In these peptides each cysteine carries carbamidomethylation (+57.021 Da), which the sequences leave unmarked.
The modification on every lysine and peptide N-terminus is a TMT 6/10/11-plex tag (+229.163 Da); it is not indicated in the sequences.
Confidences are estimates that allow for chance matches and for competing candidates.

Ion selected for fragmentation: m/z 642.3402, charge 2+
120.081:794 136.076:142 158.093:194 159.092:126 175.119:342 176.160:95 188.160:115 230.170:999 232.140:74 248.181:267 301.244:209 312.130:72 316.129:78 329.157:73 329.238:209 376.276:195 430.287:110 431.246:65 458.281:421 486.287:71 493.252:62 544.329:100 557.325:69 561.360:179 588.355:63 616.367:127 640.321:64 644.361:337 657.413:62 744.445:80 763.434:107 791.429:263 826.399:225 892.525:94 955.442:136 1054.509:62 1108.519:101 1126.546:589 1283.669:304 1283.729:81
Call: VEWFFNGR
Assignment confidence: almost certain, 99%
Modifications: only the fixed ones; Formula: C59[13C]4H87N14[15N]O14; Error: -0.2 ppm; Backbone bonds with an ion: 6 of 7; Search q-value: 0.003; Order not fixed by the main ion series: F5-N6
Peak identities: 175.119 -> y1 +R, 232.140 -> y2 +G, 493.252 -> y4 +FN, 640.321 -> y5 +F, 826.399 -> y6 +W, 955.442 -> y7 +E, 329.238 -> b1 +V, 458.281 -> b2 +E, 644.361 -> b3 +W, 791.429 -> b4 +F, 158.093 -> y1-NH3, 329.157 -> y3-NH3, 301.244 -> a1, 430.287 -> a2, 616.367 -> a3, 763.434 -> a4, 1283.669 -> prec, 316.129 -> int. EW, 120.081 -> F immonium, 159.092 -> W immonium, 230.170 -> cleaved tag

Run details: Conditions of this sample: organism: Eulimnogammarus cyaneus; material: whole body; mixed conditions: heat shock (24.6 °C, 24 h), control 6 °C before and after exposition, pooled reference. Protease: trypsin. Recorded on Q Exactive. Where isotope peaks gave a fragment's charge, it was converted to its singly charged m/z.